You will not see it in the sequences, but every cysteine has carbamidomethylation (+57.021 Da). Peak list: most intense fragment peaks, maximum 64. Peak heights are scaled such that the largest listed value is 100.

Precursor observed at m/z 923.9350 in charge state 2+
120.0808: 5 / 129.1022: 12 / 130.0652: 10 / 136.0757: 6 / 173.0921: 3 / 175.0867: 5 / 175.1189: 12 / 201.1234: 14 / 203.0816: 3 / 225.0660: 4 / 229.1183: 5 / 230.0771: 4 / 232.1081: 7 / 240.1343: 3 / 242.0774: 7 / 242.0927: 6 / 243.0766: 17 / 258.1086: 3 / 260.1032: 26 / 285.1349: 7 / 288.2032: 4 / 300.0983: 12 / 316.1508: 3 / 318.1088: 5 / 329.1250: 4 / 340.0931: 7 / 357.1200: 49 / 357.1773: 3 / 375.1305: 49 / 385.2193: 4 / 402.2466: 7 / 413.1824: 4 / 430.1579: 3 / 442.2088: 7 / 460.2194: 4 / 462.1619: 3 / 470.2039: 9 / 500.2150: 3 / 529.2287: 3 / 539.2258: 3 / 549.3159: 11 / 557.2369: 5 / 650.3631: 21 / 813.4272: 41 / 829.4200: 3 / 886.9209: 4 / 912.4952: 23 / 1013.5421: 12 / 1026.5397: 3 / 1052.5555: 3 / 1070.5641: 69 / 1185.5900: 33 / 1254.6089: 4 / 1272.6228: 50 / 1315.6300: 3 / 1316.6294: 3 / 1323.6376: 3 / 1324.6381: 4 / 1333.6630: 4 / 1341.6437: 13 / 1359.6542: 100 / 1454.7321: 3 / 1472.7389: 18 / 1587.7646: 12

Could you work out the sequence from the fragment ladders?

Converting the precursor at m/z 923.9350 (2+) to neutral mass gives 1845.855 Da.

y series, reading in from the C-terminus, initial value water plus a proton (19.018):
y1 175.1189: +156.1011 = R
y2 288.2032: +113.0843 = L/I
y3 402.2466: +114.0434 = N
y4 549.3159: +147.0693 = F
y5 650.3631: +101.0472 = T
y6 813.4272: +163.0641 = Y
y7 912.4952: +99.0680 = V
y8 1013.5421: +101.0469 = T
y9 1070.5641: +57.0220 = G
y10 1185.5900: +115.0259 = D
y11 1272.6228: +87.0328 = S
y12 1359.6542: +87.0314 = S
y13 1472.7389: +113.0847 = L/I
y14 1587.7646: +115.0257 = D
The last y ion falls 259.10 short of MH+, which corresponds to possibly C(+57.02) + V, or M + Q (order not shown)

In the b series, reading runs from the N-terminus and begins at a proton (1.007):
b2 260.1032: +259.0959 = possibly C(+57.02) + V, or M + Q (order not shown)
b3 375.1305: +115.0273 = D

These singly charged ions give only part of the sequence: <gap 259.0959>DLSSDGTVYTFNLR. Read L as L or I.

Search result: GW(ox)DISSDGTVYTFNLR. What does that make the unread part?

259.0959 Da is GW(ox), whose residues add up to 259.096.
Its calculated mass is 1845.853 Da, and the precursor gives 1845.855.

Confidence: 0.99
Explained peaks: immonium F (120.08), immonium Y (136.08), y(1) (175.12), internal-IS (201.12), internal-DI (229.12), a(2) (232.11), b(2)-H2O (242.09), b(2) (260.10), y(2) (288.20), internal-DIS (316.15), internal-W(ox)D (318.11), b(3)-H2O (357.12), b(3) (375.13), y(3)-NH3 (385.22), y(3) (402.25), b(4)-H2O (470.20), y(4) (549.32), b(5)-H2O (557.24), y(5) (650.36), y(6) (813.43), y(7) (912.50), y(8) (1013.54), y(9)-H2O (1052.56), y(9) (1070.56), y(10) (1185.59), y(11)-H2O (1254.61), y(11) (1272.62), y(12)-H2O (1341.64), y(12) (1359.65), y(13)-H2O (1454.73), y(13) (1472.74), y(14) (1587.76)